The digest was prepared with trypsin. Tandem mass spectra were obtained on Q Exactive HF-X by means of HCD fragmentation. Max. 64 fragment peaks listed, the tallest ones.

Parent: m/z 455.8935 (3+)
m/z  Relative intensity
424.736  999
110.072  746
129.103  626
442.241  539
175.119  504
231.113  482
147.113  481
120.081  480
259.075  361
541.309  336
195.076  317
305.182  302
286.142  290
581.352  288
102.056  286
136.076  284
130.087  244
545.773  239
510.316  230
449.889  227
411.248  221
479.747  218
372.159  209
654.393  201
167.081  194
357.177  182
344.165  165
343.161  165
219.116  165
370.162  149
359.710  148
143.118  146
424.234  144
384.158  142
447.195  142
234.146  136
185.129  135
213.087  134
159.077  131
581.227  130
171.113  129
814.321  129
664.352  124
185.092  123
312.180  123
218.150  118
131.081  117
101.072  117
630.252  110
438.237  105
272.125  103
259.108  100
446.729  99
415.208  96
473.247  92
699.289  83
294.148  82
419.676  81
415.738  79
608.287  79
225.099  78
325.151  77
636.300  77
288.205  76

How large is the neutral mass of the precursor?
The neutral mass is 1364.659 Da, from (m/z − 1.00728) × 3.

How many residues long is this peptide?
It contains 11 residues.

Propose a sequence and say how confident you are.
QFDQEHAVVHR [0.99]

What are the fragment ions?
101.072 a1, 102.056 immonium E, 110.072 immonium H, 120.081 immonium F, 175.119 y1, 259.108 b2-NH3, 312.180 y2, 359.710 y6^2, 384.158 b6-H2O^2, 411.248 y3, 419.676 b7-H2O^2, 424.234 y7^2, 449.889 parent-H2O^3, 479.747 y8-NH3^2, 510.316 y4, 545.773 y9^2, 581.352 y5, 630.252 b5-H2O

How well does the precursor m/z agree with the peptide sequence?
Using the theoretical m/z of 455.8935, one obtains an error of +0.1 ppm.

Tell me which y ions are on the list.
y1, y2, y3, y4, y5, y6, y7 and y9.

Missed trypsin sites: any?
No missed cleavages.